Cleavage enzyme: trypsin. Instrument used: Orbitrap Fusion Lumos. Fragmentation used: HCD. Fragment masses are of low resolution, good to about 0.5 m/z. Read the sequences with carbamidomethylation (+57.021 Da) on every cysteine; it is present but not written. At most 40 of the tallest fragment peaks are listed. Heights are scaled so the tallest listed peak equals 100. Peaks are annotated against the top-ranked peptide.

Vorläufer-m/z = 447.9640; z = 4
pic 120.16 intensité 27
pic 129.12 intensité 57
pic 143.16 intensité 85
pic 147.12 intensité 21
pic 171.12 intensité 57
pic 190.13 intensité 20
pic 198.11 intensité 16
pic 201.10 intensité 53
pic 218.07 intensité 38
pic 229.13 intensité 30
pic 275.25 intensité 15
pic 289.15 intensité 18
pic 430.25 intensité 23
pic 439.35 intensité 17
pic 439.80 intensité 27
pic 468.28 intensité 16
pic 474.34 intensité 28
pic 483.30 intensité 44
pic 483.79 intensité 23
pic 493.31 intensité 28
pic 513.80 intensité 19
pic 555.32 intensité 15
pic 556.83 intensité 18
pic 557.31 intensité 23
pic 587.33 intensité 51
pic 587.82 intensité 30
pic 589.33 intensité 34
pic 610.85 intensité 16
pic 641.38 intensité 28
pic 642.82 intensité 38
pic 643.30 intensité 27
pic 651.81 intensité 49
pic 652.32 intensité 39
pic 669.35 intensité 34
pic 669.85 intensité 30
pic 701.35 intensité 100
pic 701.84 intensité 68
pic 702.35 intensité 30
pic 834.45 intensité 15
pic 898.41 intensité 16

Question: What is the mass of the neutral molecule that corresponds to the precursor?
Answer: 1787.827 Da, obtained as 4 × (m/z − 1.00728).

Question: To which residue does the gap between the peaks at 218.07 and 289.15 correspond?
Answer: The peaks are 71.08 apart, matching alanine (A) with residue mass 71.04.

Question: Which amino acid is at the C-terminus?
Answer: Lysine [K].

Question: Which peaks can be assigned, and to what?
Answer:
147.12  y1+
275.25  y2+
493.31  y4+
898.41  y7+
513.80  y8++
587.33  y9++
651.81  y10++
701.35  y11++
468.28  y11+++
218.07  b2+
289.15  b3+
129.12  y1-H2O+
190.13  a2+
120.16  imm(F)

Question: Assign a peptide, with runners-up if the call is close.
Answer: GCAVVEFKM(ox)EESMKK - high; or GCAVVEFKMEESM(ox)KK - very low
These differ only in where the modification sits.

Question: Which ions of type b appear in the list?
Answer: b2 and b3.

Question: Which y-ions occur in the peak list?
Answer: y1, y2, y4, y7, y8, y9, y10 and y11.